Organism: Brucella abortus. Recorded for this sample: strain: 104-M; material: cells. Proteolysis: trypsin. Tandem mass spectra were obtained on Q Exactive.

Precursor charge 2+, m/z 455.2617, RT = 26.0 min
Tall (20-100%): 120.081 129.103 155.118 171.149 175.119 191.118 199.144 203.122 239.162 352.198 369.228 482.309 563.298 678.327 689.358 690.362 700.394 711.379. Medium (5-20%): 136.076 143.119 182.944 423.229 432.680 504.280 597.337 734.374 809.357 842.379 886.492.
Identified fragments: y1 +R = 175.119, y3 +PP = 369.228, y4 +L = 482.309, y5 +D = 597.337, y6 +N = 711.379, b2 +VV = 199.144, y3-NH3 = 352.198, a2 = 171.149
Best match: VVNDLPPR, probability 99%
Mods: none
Chemical formula: C40H68N12O12
Share of listed intensity explained: 42%
Backbone bonds with an ion: 5 of 7
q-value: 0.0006
Order not shown by the fragments: none